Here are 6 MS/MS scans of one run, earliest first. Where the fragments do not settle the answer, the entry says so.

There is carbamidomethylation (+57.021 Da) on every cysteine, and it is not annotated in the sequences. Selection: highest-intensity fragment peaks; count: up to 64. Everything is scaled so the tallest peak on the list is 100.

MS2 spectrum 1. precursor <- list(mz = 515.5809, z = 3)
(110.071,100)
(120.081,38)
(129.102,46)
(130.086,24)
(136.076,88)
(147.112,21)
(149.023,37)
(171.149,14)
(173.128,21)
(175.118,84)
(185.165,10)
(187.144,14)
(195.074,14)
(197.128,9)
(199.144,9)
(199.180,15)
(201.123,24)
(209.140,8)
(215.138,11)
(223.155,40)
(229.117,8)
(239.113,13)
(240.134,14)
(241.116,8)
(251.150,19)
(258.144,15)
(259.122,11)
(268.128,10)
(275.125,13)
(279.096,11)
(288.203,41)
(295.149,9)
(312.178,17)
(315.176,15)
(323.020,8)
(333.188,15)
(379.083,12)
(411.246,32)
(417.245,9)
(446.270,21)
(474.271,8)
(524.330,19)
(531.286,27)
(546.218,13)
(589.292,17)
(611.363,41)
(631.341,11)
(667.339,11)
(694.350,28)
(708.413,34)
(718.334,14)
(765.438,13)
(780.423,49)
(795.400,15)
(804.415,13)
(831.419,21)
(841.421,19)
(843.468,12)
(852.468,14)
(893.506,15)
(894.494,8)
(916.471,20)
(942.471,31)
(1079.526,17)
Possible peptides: unidentified

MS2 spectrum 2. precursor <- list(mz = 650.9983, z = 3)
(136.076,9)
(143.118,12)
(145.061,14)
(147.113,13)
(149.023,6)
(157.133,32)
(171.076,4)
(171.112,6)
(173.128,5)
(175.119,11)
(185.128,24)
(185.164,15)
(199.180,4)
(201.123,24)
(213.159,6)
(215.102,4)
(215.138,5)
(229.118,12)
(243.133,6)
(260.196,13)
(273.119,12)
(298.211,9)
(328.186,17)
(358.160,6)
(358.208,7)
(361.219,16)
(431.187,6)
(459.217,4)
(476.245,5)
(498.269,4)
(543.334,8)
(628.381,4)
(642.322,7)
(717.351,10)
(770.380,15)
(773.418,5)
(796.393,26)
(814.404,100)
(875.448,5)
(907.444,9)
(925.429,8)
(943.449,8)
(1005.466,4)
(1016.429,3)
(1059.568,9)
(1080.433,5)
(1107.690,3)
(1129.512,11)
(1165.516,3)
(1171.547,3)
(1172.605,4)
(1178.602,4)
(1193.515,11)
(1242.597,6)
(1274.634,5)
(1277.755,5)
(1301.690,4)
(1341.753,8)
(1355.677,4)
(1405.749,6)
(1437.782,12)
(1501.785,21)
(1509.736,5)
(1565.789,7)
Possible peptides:
1. SGAGICSM(ox)GVM(ox)RPELIIK | 90%
Fragment matches: y1 147.113 | y2 260.196 | y12 1405.749 | y13 1565.789 | b2 145.061 | b4 273.119 | y10-CH4SO 1107.690 | y11-NH3 1301.690 | y12-CH4SO 1341.753 | y13-CH4SO 1501.785

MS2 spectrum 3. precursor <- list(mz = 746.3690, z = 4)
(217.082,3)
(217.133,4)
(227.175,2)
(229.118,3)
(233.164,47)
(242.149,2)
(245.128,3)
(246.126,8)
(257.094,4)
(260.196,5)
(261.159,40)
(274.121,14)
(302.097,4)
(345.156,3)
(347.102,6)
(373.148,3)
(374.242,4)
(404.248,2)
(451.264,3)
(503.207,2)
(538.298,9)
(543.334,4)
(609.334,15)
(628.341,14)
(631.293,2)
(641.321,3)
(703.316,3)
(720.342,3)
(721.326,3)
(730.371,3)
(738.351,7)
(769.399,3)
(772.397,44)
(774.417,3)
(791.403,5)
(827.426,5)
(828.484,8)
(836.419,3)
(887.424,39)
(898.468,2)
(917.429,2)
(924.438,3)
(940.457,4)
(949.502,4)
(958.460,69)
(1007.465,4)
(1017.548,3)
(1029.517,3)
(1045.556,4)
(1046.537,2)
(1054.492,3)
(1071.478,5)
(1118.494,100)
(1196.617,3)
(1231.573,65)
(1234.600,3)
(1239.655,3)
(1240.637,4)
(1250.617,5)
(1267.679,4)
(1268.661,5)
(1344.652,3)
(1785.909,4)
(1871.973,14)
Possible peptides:
1. QLSHNSAPFEPTFRPEGLFPGSYYLK | 60%
Fragment matches: y2 260.196 | y6 730.371 | y7 827.426 | y16 1871.973 | b2 242.149 | b7 738.351 | y22-NH3^2+ 1250.617 | b7-H2O 720.342 | b7-NH3 721.326

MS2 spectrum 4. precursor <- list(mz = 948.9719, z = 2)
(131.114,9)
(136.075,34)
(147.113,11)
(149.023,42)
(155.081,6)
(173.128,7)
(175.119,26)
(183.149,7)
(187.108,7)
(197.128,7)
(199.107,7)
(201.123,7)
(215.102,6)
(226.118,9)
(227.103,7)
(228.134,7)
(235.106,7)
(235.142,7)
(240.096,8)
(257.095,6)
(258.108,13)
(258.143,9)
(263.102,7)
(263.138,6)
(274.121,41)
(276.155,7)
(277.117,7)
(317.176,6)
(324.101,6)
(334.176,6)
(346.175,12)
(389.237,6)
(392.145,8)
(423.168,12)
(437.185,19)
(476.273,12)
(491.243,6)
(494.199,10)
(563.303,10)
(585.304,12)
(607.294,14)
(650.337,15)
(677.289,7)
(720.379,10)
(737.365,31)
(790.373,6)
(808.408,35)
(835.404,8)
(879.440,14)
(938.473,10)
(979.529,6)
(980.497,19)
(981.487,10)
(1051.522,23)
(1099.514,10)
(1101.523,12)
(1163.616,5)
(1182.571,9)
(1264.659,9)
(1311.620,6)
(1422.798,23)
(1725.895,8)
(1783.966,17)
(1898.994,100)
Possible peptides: unassigned

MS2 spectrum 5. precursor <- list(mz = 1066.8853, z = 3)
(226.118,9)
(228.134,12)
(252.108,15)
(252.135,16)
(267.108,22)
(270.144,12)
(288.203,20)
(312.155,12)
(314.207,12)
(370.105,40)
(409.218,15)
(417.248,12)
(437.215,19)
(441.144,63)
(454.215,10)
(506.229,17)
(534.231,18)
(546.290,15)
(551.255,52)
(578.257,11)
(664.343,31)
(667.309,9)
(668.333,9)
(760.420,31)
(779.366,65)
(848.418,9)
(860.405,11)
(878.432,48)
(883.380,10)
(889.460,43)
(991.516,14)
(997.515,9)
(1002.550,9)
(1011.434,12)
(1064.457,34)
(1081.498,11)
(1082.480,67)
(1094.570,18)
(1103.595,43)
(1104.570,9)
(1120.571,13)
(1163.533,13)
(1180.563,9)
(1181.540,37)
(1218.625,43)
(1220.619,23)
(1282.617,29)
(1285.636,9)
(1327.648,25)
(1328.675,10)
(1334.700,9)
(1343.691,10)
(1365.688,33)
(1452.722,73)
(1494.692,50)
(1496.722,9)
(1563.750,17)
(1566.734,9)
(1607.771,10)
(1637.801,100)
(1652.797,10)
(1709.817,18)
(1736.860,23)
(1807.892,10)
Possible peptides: no reliable match

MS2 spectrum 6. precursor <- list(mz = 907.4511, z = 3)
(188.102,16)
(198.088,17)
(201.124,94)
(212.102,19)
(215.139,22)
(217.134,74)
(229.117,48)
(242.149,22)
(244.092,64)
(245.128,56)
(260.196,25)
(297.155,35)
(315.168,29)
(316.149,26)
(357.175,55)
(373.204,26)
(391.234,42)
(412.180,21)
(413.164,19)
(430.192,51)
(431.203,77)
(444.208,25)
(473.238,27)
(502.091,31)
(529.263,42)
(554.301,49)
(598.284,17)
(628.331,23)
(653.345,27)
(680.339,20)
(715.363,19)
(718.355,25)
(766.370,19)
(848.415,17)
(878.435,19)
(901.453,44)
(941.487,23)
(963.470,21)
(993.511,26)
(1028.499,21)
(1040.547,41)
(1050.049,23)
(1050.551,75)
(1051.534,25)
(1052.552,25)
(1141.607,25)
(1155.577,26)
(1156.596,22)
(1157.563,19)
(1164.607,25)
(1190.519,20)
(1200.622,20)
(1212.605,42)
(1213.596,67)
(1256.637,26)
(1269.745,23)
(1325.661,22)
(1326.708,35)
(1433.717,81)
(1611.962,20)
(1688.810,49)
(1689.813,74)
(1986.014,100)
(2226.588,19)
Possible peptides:
1. NTVDVVSVNDPFIDLEYM(ox)VYMIK | 90%
Fragment matches: y2 260.196 | y3 391.234 | y4 554.301 | y7 963.470 | y11 1433.717 | b3 315.168 | b4 430.192 | b5 529.263 | b6 628.331 | b7 715.363 | b2-H2O 198.088 | b3-H2O 297.155 | b4-H2O 412.180 | b4-NH3 413.164 | a2 188.102 | internal-TVD 316.149 | internal-DPFI 473.238

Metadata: The sample material stems from Schistosoma mansoni. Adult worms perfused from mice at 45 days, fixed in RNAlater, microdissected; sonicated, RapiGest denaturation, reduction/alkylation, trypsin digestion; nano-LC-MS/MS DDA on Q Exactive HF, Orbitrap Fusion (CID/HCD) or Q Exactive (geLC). Recorded for this sample: material: male posterior third (back end); time: adult, 45 days after mouse infection; sex: male. Digestion enzyme: trypsin.